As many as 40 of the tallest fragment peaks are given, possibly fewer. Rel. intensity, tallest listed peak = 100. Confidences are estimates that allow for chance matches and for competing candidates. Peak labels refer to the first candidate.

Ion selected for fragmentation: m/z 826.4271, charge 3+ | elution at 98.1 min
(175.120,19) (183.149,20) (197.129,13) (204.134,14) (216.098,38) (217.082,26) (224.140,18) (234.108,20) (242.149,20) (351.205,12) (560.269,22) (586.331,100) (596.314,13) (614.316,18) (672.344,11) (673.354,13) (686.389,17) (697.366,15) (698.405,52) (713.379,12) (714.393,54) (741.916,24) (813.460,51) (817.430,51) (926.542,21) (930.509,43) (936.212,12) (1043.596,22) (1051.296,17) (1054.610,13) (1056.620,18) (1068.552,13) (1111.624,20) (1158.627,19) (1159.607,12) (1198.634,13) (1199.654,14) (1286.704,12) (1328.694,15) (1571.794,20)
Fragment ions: 234.11 y2 +QS | 686.39 b6 | 817.43 b7 +M | 930.51 b8 +L | 1043.60 b9 +L | 1158.63 b10 +D | 672.34 b12(2+) +QG | 1571.79 b14 +LD | 216.10 y2-18 | 217.08 y2-17 | 560.27 internal PLGYE | 673.35 internal PLGYEI
Candidate peptides:
* LRESSLMLLDQGLDPLGYEIQS - 90%
Modifications: none | Chemical formula: C108H177N27O37S | Calculated mass: 2476.2519 Da | Precursor error: +3.0 ppm | Matched intensity: 32% | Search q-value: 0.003 | Measured neutral mass: 2476.259 Da | Order not fixed by the main ion series: L1-L6, Q11-G12, L13-D14, P15-I20, Q21-S22

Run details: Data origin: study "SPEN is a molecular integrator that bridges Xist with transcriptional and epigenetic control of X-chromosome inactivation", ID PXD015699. The specimen is from Mus musculus. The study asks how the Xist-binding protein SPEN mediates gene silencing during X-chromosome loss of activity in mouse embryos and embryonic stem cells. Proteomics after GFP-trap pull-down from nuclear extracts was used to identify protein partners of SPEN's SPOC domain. Sample conditions: material: nuclear extract; extract: GFP-trap immunoprecipitate. The proteins underwent trypsin digestion. Which instrument and fragmentation? Q Exactive HF-X and HCD.